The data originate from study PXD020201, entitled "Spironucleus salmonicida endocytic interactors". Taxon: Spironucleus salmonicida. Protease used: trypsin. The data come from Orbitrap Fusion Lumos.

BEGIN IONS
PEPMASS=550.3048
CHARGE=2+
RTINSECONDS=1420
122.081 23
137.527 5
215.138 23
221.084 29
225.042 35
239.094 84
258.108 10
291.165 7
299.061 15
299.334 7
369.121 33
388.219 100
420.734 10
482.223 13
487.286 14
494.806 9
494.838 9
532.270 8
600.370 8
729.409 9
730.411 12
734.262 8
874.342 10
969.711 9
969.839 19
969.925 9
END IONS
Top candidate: ELQELVPSGK
Chance of being right: 99%
Other possibilities: none found
PTMs: none
Theoretical neutral mass: 1098.5921 Da
Matched intensity: 34%
Backbone bonds with an ion: 5 of 9
From protein: Actin (SS50377_15845, V6LIA4)
Residues: 317-326
Neutral mass: 1098.595 Da
Order taken from the database: E1-Q3, S8-K10
Fragment annotation: {"215.138": "a(2)", "291.165": "y(3)", "388.219": "y(4)", "482.223": "b(4)-H2O", "487.286": "y(5)", "600.370": "y(6)", "729.409": "y(7)"}